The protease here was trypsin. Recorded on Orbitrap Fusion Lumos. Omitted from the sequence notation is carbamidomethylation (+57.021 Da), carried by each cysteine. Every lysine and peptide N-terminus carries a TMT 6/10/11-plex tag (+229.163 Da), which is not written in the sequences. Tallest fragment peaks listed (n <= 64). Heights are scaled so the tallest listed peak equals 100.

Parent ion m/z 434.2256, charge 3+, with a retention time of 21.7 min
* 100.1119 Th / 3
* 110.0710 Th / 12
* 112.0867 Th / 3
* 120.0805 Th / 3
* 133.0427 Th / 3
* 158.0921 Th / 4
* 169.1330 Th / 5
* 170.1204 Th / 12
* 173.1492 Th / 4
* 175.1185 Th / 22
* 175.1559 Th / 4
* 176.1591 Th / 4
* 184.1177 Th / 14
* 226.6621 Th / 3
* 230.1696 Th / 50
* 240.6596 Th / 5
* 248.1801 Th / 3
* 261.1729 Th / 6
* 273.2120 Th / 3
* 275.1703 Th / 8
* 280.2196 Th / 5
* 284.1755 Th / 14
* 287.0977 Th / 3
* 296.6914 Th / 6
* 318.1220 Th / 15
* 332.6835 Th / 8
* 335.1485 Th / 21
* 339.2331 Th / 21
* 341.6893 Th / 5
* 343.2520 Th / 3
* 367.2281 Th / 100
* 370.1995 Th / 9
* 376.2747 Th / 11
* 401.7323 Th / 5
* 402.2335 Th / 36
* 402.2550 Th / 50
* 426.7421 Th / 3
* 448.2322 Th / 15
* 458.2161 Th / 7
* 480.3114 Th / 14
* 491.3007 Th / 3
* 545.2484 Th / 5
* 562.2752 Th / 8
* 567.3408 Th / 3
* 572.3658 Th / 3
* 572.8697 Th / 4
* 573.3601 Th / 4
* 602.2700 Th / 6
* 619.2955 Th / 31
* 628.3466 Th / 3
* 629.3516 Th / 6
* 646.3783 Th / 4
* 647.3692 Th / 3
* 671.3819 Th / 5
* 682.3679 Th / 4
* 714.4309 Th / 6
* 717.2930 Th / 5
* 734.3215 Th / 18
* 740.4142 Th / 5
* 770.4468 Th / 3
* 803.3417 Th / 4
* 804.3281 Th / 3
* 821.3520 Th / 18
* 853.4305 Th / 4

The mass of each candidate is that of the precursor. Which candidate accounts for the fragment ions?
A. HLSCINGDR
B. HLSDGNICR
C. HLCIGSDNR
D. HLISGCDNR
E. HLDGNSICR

Choice B, HLSDGNICR.

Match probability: 0.99
Fragment annotation:
110.0710 → imm. H
112.0867 → imm. R-NH3
133.0427 → imm. C(cam)
158.0921 → y1-NH3
175.1185 → y1
184.1177 → b1²⁺
230.1696 → tag ion
240.6596 → b2²⁺
275.1703 → b3-H2O²⁺
284.1755 → b3²⁺
287.0977 → int(DGN)
318.1220 → y2-NH3
332.6835 → b4-H2O²⁺
335.1485 → y2
339.2331 → a1
341.6893 → b4²⁺
367.2281 → b1
370.1995 → b5²⁺
448.2322 → y3
480.3114 → b2
545.2484 → y4-NH3
562.2752 → y4
567.3408 → b3
602.2700 → y5-NH3
619.2955 → y5
682.3679 → b4
717.2930 → y6-NH3
734.3215 → y6
803.3417 → y7-H2O
804.3281 → y7-NH3
821.3520 → y7
853.4305 → b6